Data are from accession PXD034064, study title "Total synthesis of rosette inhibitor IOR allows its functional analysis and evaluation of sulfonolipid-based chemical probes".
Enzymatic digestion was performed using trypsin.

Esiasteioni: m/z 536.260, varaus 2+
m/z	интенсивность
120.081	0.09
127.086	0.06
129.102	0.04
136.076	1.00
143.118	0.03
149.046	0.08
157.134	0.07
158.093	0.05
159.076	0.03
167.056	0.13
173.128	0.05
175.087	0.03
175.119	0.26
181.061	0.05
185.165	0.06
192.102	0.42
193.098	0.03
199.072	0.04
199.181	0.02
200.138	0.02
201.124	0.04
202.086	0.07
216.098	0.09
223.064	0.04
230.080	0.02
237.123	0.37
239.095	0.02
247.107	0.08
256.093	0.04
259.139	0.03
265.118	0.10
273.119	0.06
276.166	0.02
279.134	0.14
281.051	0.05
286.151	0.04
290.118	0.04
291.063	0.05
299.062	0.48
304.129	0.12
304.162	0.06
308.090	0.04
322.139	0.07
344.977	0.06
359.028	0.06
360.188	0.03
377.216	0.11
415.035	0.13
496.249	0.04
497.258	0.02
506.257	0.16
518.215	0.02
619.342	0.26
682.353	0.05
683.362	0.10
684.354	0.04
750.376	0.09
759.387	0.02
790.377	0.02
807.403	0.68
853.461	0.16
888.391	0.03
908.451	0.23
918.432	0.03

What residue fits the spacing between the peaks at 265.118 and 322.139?
The separation is 57.021, consistent with glycine (G) at residue mass 57.021.

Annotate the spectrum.
175.119 is y1 +R, 276.166 is y2 +T, 377.216 is y3 +T, 506.257 is y4 +E, 619.342 is y5 +L, 750.376 is y6 +M, 807.403 is y7 +G, 908.451 is y8 +T, 265.118 is b2 +YT, 322.139 is b3 +G, 158.093 is y1-NH3, 259.139 is y2-NH3, 360.188 is y3-NH3, 790.377 is y7-NH3, 247.107 is b2-H2O, 304.129 is b3-H2O, 237.123 is a2, 159.076 is int TG, 290.118 is int TGM, 136.076 is imm Y

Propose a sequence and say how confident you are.
YTGMLETTR
ID confidence: 0.99
Could also be: nothing close

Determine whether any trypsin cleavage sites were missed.
None were missed.

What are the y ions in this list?
y1, y2, y3, y4, y5, y6, y7 and y8.

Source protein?
Uncharacterized protein (PTSG_01006, F2TY45, Salpingoeca rosetta), residues 632 to 640 (not unique: other genes encoding it, 3).

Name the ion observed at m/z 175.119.
m/z 175.119 = y1; the last residue (R), charge 1+.